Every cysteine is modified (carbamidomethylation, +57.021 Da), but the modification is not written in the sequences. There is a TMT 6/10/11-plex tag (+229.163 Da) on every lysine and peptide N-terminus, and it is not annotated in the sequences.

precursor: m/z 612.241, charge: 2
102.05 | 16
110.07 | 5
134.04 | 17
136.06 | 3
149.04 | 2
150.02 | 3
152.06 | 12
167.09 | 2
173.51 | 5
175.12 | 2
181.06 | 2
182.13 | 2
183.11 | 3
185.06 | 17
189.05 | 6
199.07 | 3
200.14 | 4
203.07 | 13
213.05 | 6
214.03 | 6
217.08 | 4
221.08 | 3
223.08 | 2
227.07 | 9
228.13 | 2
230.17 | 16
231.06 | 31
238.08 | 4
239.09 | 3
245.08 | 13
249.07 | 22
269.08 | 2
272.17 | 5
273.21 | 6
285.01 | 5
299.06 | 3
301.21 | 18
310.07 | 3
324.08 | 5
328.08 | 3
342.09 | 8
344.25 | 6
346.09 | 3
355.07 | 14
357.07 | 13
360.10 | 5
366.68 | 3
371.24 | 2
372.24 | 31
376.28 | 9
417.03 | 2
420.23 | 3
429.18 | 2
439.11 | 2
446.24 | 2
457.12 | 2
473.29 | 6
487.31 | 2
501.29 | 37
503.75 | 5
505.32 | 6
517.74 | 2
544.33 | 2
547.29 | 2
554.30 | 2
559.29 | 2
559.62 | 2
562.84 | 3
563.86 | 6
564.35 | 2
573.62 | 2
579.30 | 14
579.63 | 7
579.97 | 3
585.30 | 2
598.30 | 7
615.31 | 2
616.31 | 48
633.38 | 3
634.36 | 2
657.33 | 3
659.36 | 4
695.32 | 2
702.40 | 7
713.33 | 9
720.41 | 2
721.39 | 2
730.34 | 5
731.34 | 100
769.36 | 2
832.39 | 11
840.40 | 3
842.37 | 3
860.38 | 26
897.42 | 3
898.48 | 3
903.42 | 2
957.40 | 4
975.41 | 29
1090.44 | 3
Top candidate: AAEDDEDDD (prob. 0.99)
Modified residues: only the fixed ones
Molecular formula: C44[13C]4H71N10[15N]O26
Matched intensity: 62%
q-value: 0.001
Protein: Prothymosin alpha (PTMA, P06454)
Peptide ends: one end was not made by the enzyme
Order taken from the database: none
Fragment ions: y1 at 134.04 | y2 at 249.07 | b1 at 301.21 | b2 at 372.24 | b3 at 501.29 | b4 at 616.31 | b5 at 731.34 | b6 at 860.38 | b7 at 975.41 | b8 at 1090.44 | y2-H2O at 231.06 | y3-H2O at 346.09 | b4-H2O at 598.30 | b5-H2O at 713.33 | b6-H2O at 842.37 | b7-H2O at 957.40 | a1 at 273.21 | a2 at 344.25 | a3 at 473.29 | a6 at 832.39 | ED-CO internal at 217.08 | ED-H2O internal at 227.07 | ED internal at 245.08 | EDD-H2O internal at 342.09 | EDD internal at 360.10 | imm(E) at 102.05 | tag ion at 230.17

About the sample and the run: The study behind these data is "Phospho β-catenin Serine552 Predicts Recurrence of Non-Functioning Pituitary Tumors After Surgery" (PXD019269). This sample is of Homo sapiens origin. The sample: material: pituitary tumour tissue; clinical group: non-functioning pituitary tumour; extract: TiO2 phosphopeptide enrichment; tmt channels: non-invasive/non-recurrent (126), invasive (127, 129), recurrent (130); fraction: bRPLC fraction 5. Protein cleavage by trypsin. The spectra come from LTQ Orbitrap, and fragmentation was by HCD.